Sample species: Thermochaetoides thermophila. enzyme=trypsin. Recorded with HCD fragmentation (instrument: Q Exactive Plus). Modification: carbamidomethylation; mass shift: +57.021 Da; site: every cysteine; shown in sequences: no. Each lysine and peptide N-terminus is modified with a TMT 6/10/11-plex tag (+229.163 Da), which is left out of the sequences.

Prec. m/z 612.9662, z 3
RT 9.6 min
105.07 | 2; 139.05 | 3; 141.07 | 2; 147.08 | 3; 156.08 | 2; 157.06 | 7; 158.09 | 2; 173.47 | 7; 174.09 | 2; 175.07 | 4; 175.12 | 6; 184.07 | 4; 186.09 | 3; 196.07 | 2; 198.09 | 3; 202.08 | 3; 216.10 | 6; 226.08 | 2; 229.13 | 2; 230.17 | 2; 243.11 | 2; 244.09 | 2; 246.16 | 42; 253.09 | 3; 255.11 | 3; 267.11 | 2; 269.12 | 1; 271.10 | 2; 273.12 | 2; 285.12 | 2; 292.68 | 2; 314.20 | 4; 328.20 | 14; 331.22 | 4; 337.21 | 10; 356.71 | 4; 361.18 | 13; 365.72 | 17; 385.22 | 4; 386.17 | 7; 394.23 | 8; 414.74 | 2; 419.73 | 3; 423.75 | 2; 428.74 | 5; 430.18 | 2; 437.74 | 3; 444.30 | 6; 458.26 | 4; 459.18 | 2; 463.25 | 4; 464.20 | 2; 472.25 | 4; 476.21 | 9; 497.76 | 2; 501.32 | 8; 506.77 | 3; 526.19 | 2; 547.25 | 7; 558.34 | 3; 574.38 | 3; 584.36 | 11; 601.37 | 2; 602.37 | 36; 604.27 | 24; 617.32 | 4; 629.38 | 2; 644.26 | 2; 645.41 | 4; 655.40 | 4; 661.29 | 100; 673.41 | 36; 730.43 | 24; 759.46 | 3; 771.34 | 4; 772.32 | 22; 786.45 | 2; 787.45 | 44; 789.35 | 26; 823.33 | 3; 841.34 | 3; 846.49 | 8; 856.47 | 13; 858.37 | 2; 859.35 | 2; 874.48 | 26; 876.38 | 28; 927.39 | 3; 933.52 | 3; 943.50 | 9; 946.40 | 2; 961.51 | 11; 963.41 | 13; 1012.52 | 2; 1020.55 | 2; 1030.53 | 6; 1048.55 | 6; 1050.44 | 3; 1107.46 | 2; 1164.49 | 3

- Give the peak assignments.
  {"147.08": "SS-CO internal", "157.06": "SS-H2O internal", "158.09": "y1-NH3", "175.07": "SS internal", "175.12": "y1", "184.07": "GGS-H2O internal", "186.09": "QG internal", "198.09": "SQ-H2O internal", "202.08": "GGS internal", "216.10": "SQ internal", "229.13": "y2-NH3", "230.17": "tag ion", "243.11": "QGG internal", "244.09": "GAD internal", "246.16": "y2", "255.11": "SQG-H2O internal", "273.12": "SQG internal", "331.22": "b1", "361.18": "y3", "386.17": "y8-H2O²⁺", "430.18": "y9-NH3²⁺", "444.30": "b2", "459.18": "y4-NH3", "476.21": "y4", "501.32": "b3", "547.25": "y5", "574.38": "a4", "584.36": "b4-H2O", "602.37": "b4", "604.27": "y6", "644.26": "y7-NH3", "645.41": "a5", "655.40": "b5-H2O", "661.29": "y7", "673.41": "b5", "730.43": "b6", "759.46": "a7", "771.34": "y8-H2O", "772.32": "y8-NH3", "787.45": "b7", "789.35": "y8", "846.49": "a8", "856.47": "b8-H2O", "858.37": "y9-H2O", "859.35": "y9-NH3", "874.48": "b8", "876.38": "y9", "933.52": "a9", "943.50": "b9-H2O", "961.51": "b9", "963.41": "y10", "1020.55": "a10", "1030.53": "b10-H2O", "1048.55": "b10", "1050.44": "y11", "1107.46": "y12", "1164.49": "y13"}

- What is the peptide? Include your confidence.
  {"TLGTAGGSSSQGGADDAR": "almost certain"}

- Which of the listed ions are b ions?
  b1, b2, b3, b4, b5, b6, b7, b8, b9 and b10.

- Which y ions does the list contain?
  y1, y2, y3, y4, y5, y6, y7, y8, y9, y10, y11, y12 and y13.